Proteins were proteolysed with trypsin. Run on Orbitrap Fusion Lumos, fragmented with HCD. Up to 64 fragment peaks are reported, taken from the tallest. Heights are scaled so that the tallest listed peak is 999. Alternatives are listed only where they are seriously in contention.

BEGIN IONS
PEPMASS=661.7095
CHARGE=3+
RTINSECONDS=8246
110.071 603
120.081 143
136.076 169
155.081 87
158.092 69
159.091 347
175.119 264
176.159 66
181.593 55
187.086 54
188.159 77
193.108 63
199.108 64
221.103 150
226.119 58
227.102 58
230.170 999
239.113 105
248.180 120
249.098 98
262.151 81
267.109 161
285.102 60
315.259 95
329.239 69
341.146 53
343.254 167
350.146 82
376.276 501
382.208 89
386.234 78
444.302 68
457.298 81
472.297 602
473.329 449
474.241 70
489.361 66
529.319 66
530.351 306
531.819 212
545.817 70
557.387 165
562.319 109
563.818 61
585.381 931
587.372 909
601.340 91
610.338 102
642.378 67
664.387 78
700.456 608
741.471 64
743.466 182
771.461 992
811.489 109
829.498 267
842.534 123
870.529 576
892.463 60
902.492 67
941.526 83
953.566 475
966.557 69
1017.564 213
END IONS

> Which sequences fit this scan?
(+229.16)-IEIWVM(+15.99)HEIGGPK(+229.16) (firm, 99%)

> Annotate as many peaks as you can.
H immonium	110.071
GP internal	155.081
W immonium	159.091
tag ion	230.170
HE-CO internal	239.113
HE-H2O internal	249.098
HE internal	267.109
M(+15.99)H internal	285.102
a1	315.259
b1	343.254
y1	376.276
a2	444.302
b2	472.297
y2	473.329
y3	530.351
a3	557.387
b3	585.381
y4	587.372
y5	700.456
a4	743.466
b4	771.461
y6-H2O	811.489
y6	829.498
a5	842.534
b5	870.529
b6-CH4SO	953.566
y7	966.557
b6	1017.564